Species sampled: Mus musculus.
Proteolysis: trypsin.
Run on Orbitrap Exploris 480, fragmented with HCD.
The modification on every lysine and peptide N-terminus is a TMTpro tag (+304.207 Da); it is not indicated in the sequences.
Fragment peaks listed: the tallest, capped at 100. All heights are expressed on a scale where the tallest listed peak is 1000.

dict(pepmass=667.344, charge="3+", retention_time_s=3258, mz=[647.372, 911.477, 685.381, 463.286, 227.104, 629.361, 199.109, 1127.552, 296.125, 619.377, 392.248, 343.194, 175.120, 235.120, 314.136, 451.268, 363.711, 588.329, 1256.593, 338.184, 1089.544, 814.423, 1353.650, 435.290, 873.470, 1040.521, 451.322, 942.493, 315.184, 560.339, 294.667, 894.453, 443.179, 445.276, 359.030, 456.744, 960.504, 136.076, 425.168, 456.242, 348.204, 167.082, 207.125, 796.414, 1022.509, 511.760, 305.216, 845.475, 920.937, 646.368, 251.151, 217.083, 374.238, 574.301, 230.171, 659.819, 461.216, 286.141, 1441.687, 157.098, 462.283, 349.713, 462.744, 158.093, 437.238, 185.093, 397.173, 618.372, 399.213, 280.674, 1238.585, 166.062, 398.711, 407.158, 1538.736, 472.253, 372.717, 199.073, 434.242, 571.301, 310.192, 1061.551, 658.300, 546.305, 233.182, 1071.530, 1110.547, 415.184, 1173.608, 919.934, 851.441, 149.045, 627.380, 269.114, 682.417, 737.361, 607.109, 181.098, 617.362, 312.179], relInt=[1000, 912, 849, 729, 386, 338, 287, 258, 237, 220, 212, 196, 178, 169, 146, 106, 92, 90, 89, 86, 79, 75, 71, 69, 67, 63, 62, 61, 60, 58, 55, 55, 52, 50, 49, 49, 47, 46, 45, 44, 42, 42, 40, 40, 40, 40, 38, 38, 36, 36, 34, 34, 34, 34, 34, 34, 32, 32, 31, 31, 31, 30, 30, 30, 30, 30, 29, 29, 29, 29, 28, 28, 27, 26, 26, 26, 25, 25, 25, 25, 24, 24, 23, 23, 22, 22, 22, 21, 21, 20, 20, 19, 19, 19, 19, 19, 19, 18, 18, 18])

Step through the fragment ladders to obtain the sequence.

Charge 3+ and m/z 667.344 put the neutral mass of the precursor at 1999.010 Da.

For the y series, read from the C-terminus and start from water plus a proton (19.018):
y1 175.120: +156.102 = R
y2 338.184: +163.064 = Y
y3 451.268: +113.084 = L/I
y4 588.329: +137.061 = H
y5 685.381: +97.052 = P
y6 814.423: +129.042 = E
y7 911.477: +97.054 = P
y8 1040.521: +129.044 = E
y9 1127.552: +87.031 = S
y10 1256.593: +129.041 = E
y11 1353.650: +97.057 = P
Spacing between the final y ion and MH+: 646.37 = residues not identified by this step

b series, read from the N-terminus, beginning at a proton (1.007):
b1 392.248: +391.241 = S with the terminal +304.21
b2 463.286: +71.038 = A
b3 560.339: +97.053 = P
b4 647.372: +87.033 = S
b6 873.470: +226.098 = a gap (could be E + P, in either order)
b7 960.504: +87.034 = S
b8 1089.544: +129.040 = E

The peptide in the match is SAPSPESEPEPHLYR, at 1998.997 Da by calculation. The steps do not tell L from I, so the letters chosen there are not shown by the ladders.

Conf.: near certain, 99%
Annotation: Imm-Y = 136.076 | internal PS-28 = 157.098 | y1-17 = 158.093 | internal PS-18 = 167.082 | y1 = 175.120 | internal PS = 185.093 | internal ES-18 = 199.073 | internal PE-28 = 199.109 | internal PH-28 = 207.125 | internal ES = 217.083 | internal PE = 227.104 | internal PH = 235.120 | internal HL = 251.151 | y4^2 = 294.667 | internal SPE-18 = 296.125 | whole tag = 305.216 | internal SPE = 314.136 | y2 = 338.184 | y5^2 = 343.194 | internal PHL = 348.204 | b1 = 392.248 | y6-18^2 = 398.711 | y3-17 = 434.242 | a2 = 435.290 | internal PESE = 443.179 | b2-18 = 445.276 | y3 = 451.268 | y7^2 = 456.242 | y7^2 isotope = 456.744 | internal PEPH = 461.216 | b2 = 463.286 | y8-18^2 = 511.760 | b3 = 560.339 | y4-17 = 571.301 | internal PEPHL = 574.301 | y4 = 588.329 | a4 = 619.377 | b4-18 = 629.361 | b4 = 647.372 | y5 = 685.381 | internal PEPHLY = 737.361 | y6-18 = 796.414 | y6 = 814.423 | a6 = 845.475 | b6 = 873.470 | y7-17 = 894.453 | y7 = 911.477 | b7-18 = 942.493 | b7 = 960.504 | y8-18 = 1022.509 | y8 = 1040.521 | a8 = 1061.551 | b8-18 = 1071.530 | b8 = 1089.544 | y9 = 1127.552 | y10-18 = 1238.585 | y10 = 1256.593 | y11 = 1353.650